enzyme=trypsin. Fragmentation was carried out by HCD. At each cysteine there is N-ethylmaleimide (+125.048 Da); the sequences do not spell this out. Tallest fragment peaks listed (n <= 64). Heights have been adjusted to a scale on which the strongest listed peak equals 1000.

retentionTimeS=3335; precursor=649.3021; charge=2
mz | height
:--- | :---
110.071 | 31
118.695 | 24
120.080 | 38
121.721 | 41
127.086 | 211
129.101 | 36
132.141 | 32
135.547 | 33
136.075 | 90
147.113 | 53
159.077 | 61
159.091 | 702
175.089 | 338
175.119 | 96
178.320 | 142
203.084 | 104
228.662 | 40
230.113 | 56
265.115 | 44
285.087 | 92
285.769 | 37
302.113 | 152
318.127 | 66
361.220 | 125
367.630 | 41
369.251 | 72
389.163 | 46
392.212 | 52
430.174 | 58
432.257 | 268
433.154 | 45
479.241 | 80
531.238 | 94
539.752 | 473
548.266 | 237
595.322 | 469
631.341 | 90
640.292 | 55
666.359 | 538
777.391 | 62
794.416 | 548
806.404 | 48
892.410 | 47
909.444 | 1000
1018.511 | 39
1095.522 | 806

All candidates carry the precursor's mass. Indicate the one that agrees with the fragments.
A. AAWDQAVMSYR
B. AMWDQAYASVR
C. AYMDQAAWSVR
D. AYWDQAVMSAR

B
In terms of matched b and y ions, the counts are 1 for A, 11 for B, 2 for C and 1 for D.

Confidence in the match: 0.99
Annotation:
| m/z | ion |
|---|---|
| 136.08 | imm(Y) |
| 159.08 | int AS |
| 159.09 | imm(W) |
| 175.09 | a2 |
| 175.12 | y1 |
| 203.08 | b2 |
| 302.11 | int WD |
| 318.13 | int MW |
| 361.22 | y3 |
| 389.16 | b3 |
| 430.17 | int WDQ |
| 432.26 | y4 |
| 433.15 | int MWD |
| 539.75 | y9-NH3²⁺ |
| 548.27 | y9²⁺ |
| 595.32 | y5 |
| 640.29 | prec-H2O²⁺ |
| 666.36 | y6 |
| 777.39 | y7-NH3 |
| 794.42 | y7 |
| 892.41 | y8-NH3 |
| 909.44 | y8 |
| 1095.52 | y9 |